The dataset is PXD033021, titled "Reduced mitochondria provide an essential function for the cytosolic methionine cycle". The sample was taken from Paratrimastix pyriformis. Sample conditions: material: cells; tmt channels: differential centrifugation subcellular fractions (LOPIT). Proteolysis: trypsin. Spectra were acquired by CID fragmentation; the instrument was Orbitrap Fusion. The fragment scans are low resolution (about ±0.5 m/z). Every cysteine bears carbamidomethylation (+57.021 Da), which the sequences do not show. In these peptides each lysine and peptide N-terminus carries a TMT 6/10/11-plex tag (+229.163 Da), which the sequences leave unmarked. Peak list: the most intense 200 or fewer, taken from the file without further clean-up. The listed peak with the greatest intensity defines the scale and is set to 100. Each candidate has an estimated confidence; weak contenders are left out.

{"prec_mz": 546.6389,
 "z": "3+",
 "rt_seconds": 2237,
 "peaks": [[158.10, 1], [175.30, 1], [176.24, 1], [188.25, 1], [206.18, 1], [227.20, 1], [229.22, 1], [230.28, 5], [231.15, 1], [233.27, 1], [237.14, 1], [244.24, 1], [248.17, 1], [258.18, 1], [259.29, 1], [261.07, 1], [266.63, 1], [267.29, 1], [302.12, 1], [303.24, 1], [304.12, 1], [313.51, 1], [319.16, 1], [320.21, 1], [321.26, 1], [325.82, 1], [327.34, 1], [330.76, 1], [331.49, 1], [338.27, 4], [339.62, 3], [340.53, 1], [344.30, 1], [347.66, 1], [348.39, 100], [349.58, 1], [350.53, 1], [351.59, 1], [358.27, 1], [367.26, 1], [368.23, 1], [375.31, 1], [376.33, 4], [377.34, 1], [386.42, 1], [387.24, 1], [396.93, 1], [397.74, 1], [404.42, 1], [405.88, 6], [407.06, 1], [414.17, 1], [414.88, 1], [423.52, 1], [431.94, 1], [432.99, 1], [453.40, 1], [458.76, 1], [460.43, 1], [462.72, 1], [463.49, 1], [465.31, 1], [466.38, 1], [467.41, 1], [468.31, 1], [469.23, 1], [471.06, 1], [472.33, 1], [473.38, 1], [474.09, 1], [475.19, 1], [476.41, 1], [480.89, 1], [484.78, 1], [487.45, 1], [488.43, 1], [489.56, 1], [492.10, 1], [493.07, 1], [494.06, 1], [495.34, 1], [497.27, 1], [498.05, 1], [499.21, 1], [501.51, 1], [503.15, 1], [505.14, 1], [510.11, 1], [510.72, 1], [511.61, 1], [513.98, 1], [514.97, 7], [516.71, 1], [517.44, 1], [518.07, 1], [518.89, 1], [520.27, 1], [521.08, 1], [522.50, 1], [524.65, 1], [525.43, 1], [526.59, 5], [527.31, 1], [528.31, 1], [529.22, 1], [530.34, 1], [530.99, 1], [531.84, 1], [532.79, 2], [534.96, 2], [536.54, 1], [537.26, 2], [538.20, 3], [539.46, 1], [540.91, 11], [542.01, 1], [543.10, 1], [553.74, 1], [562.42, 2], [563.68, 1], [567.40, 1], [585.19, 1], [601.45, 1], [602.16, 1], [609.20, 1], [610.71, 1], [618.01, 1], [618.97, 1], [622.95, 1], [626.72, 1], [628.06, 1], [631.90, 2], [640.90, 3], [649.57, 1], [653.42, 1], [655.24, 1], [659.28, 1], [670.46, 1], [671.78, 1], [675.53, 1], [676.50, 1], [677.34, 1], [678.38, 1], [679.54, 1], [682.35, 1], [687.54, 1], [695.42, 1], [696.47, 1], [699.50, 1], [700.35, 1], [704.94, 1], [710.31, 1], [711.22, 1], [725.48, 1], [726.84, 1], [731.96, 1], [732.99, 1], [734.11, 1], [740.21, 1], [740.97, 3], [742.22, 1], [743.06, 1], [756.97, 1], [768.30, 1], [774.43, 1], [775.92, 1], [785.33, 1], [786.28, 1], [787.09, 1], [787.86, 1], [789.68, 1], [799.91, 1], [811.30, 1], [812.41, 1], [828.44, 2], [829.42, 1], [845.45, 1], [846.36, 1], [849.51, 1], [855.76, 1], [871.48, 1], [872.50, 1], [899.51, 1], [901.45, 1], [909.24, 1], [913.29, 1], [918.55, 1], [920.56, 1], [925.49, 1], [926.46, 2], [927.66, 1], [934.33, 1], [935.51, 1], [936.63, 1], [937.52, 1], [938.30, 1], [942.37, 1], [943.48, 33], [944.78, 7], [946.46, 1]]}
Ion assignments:
ion	m/z
y(1)	376.33
y(3)²⁺	348.39
b(5)	828.44
b(6)	943.48
b(8)²⁺	631.90
prec-H2O³⁺	540.91
y(1)+i	377.34
b(5)+i	829.42
Proposed peptides:
#1 RESPEDYRK 99%
Mods: only the fixed ones
Chemical formula: C65[13C]8H118N18[15N]2O22
Calculated mass: 1636.8939 Da
Error: +0.6 ppm
Share of listed intensity explained: 57%
Backbone bonds with an ion: 3 of 8
From protein: Endoplasmin (PAPYR_2601, A0ABQ8UPP2)
Residues: 469-477
Taxon: Paratrimastix pyriformis
Measured neutral mass: 1636.895 Da
Residues whose order the peaks leave open: R1-E5, Y7-R8